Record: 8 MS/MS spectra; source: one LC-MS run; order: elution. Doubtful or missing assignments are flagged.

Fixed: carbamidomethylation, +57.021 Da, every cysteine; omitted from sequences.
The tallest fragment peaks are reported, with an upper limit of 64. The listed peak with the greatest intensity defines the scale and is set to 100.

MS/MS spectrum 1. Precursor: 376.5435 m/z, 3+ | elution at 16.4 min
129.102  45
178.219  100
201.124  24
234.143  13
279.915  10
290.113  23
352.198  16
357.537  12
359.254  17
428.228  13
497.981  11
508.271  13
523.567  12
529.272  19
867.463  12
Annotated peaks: 234.14 y2; 428.23 y4; 529.27 y5; 129.10 y1-H2O; 867.46 y7-NH3
Likeliest peptide: KDLK[GG]TGHSK (moderate); or K[GG]DLKTGHSK (very low)
Positional isomers that this scan does not fully resolve.
From protein: TAR DNA-binding protein 43 (TARDBP, Q13148); Position in protein: 137-145

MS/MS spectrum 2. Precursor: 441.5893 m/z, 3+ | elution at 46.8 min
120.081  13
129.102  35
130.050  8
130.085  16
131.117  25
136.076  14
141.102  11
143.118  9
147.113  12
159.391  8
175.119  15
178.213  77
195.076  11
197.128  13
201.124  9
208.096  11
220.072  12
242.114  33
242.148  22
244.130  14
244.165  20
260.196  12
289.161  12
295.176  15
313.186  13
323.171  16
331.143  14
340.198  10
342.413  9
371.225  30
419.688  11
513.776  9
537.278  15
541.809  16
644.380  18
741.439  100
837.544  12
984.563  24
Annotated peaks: 175.12 y1; 289.16 y2; 644.38 y4; 741.44 y5; 371.23 y5^2; 984.56 y8; 242.15 b2; 242.11 PGS internal; 244.13 GSV internal
Likeliest peptide: LQPGSVPK[GG]INR (very high)
Formula: C57H99N19O17; Monoisotopic mass: 1321.7466 Da; From protein: Calponin-2 (CNN2, Q99439); Position in protein: 67-77; Order not fixed by the main ion series: L1-Q2, G4-V6, K8-I9

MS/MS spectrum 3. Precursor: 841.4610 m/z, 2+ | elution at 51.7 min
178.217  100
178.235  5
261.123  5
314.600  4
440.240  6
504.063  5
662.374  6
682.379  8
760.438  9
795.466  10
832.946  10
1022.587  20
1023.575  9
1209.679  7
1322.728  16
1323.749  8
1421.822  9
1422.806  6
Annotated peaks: 440.24 y4; 682.38 y5; 795.47 y6; 1022.59 y8; 1322.73 y11; 1421.82 y12; 261.12 b2; 832.95 p-NH3^2
Likeliest peptide: YPVNSVNILK[GG]AHGR (high)
Formula: C74H120N24O21; Monoisotopic mass: 1680.9060 Da; From protein: T-complex protein 1 subunit alpha (TCP1, P17987); Position in protein: 190-203; Order not fixed by the main ion series: Y1-P2, N4-V6, N7-I8, A11-R14

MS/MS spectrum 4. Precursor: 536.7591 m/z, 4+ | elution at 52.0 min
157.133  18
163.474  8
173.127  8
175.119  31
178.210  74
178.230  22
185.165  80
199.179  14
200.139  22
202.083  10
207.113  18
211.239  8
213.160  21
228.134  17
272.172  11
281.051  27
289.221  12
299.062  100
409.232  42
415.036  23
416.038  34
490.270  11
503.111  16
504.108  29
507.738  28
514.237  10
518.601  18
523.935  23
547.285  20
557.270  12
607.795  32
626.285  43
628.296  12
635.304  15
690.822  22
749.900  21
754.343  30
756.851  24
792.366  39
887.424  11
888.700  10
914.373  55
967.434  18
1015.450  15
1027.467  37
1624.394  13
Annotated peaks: 175.12 y1; 409.23 y3; 626.29 y5; 754.34 y6; 914.37 y7; 1027.47 y8; 514.24 y8^2; 635.30 y9^2; 756.85 y11^2; 792.37 y12^2; 213.16 b2; 690.82 y10-NH3^2; 185.17 a2; 202.08 GGS internal; 228.13 LGG internal; 557.27 ADQK[GG] internal
Likeliest peptide: VLGGSFADQK[GG]ICQGCPHR (very high)
Formula: C89H142N30O28S2; Monoisotopic mass: 2143.0051 Da; Order not fixed by the main ion series: V1-L2, G3-F6, D8-Q9, G14-C15, P16-H17

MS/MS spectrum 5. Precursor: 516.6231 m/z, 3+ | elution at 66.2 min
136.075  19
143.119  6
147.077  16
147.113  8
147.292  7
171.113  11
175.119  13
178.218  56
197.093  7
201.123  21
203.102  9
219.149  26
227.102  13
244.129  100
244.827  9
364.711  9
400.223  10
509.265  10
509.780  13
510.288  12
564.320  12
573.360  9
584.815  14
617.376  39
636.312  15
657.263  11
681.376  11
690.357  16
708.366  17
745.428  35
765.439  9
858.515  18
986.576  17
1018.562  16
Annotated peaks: 175.12 y1; 617.38 y4; 745.43 y5; 858.52 y6; 986.58 y8; 690.36 b7; 400.22 y2-NH3; 364.71 y5-NH3^2; 219.15 a2
Likeliest peptide: VFSDIGAIQSLK[GG]R (high)
Formula: C68H114N20O21; Monoisotopic mass: 1546.8467 Da; From protein: NAD(+) hydrolase SARM1 (SARM1, Q6SZW1); Position in protein: 364-376; Order not fixed by the main ion series: V1-I5, G6-A7, S10-K12

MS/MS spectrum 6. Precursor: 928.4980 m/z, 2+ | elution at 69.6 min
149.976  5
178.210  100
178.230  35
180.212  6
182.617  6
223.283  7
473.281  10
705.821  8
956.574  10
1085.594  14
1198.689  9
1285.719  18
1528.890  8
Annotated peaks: 473.28 y4; 1085.59 y8; 1198.69 y9; 1285.72 y10
Likeliest peptide: EAQELSLEK[GG]LQQAVR (high)
Formula: C78H134N24O28; Monoisotopic mass: 1854.9799 Da; From protein: TraB domain-containing protein (TRABD, Q9H4I3); Position in protein: 125-139; Order not fixed by the main ion series: E1-L5, E8-Q11, Q12-R15

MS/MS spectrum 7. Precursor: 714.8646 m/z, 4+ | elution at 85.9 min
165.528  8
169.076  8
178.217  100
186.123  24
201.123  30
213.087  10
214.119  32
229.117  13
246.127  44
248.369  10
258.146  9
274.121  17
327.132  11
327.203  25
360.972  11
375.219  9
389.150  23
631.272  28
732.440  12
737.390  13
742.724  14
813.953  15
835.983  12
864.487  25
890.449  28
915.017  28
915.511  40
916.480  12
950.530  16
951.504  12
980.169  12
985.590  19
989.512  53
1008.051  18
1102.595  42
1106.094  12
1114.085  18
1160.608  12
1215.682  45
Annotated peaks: 985.59 y8; 732.44 y11^2; 813.95 y12^2; 864.49 y13^2; 915.02 y14^2; 950.53 y15^2; 742.72 y18^3; 274.12 b2; 389.15 b3; 631.27 b5; 246.13 a2; 327.13 PDN internal; 915.51 y14^2 13C
Likeliest peptide: CIDLEPDNATTYVHK[GG]GLLQLQWK (high)
Formula: C127H198N34O39S; Monoisotopic mass: 2855.4276 Da; From protein: Mitochondrial import receptor subunit TOM70 (TOMM70, O94826); Position in protein: 502-524; Order not fixed by the main ion series: C1-I2, L4-E5, P6-N8, V13-K15, G16-K23

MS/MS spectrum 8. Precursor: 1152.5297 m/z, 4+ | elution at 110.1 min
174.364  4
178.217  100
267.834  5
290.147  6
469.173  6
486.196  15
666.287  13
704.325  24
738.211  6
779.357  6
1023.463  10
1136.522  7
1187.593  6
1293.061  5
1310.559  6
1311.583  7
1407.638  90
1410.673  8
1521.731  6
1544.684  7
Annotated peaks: 290.15 y2; 666.29 y5; 1136.52 y9; 1407.64 y12; 704.33 y12^2; 486.20 b5; 469.17 b5-NH3
Likeliest peptide: NENGAPEDEENFEEAIK[GG]NVNTALNTTQIPSSIEDIFNDDR (low)

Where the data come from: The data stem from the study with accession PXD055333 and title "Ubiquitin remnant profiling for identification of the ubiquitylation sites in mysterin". Material from Homo sapiens was analysed. The study maps ubiquitylation sites in the ubiquitin ligase mysterin by ubiquitin remnant (K-ε-GG) profiling. HEK293T cells transiently expressed FLAG-tagged wild-type mysterin or its RING finger, RZ finger, ATPase, or combined mutants, or an empty mock control, each in duplicate. The sample: strain: HEK293T; material: cells; genotype: mysterin wild type overexpression; extract: K-ε-GG ubiquitin remnant peptide enrichment. For digestion, trypsin was used. Acquisition: HCD on Orbitrap Fusion Lumos.